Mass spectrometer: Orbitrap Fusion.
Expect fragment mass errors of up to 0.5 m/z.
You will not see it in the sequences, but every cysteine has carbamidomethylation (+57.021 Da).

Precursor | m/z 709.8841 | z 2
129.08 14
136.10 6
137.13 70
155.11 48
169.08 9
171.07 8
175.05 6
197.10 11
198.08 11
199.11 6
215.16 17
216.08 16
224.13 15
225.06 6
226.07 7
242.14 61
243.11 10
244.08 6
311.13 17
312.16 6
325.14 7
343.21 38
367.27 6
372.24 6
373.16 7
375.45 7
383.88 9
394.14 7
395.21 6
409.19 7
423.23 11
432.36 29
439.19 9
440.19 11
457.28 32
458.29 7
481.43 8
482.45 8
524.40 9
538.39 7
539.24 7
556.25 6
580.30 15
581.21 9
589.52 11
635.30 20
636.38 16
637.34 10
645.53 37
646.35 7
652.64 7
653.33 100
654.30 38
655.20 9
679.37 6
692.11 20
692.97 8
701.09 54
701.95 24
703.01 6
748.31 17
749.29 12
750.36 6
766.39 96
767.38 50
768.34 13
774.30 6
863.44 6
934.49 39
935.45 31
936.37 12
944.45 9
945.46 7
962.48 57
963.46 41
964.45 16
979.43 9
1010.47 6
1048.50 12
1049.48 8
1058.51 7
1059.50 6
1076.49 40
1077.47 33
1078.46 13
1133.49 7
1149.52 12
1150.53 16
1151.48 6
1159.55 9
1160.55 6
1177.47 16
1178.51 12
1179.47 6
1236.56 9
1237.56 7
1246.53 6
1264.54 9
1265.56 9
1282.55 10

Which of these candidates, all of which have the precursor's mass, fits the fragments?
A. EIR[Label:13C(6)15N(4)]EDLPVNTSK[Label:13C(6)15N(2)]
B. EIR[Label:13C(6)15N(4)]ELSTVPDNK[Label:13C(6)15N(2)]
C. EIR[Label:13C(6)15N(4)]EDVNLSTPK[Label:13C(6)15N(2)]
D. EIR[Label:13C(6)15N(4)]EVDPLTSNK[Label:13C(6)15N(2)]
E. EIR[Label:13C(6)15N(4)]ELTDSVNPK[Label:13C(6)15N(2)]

It's A: EIR[Label:13C(6)15N(4)]EDLPVNTSK[Label:13C(6)15N(2)]. b and y ions matched in the spectrum: 20 for A, 12 for B, 12 for C, 12 for D and 8 for E.

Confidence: high, 99%
Identified fragments: 155.11 y1; 242.14 y2; 343.21 y3; 457.28 y4; 556.25 y5; 1010.47 y9; 645.53 y11 2+; 243.11 b2; 409.19 b3; 962.48 b8; 1076.49 b9; 1177.47 b10; 1264.54 b11; 137.13 y1-H2O; 224.13 y2-H2O; 325.14 y3-H2O; 439.19 y4-H2O; 440.19 y4-NH3; 226.07 b2-NH3; 748.31 b6-H2O; 944.45 b8-H2O; 1058.51 b9-H2O; 1246.53 b11-H2O; 215.16 a2; 383.88 y7 2+ or b6 2+; 432.36 b7 2+ or y8-H2O 2+; 635.30 b5-H2O or y6-H2O; 653.33 y6 or b5; 766.39 y7 or b6; 1159.55 b10-H2O or y10-NH3; 701.09 prec-H2O 2+; 458.29 y4 isotope; 963.46 b8 isotope; 1077.47 b9 isotope; 1178.51 b10 isotope; 1265.56 b11 isotope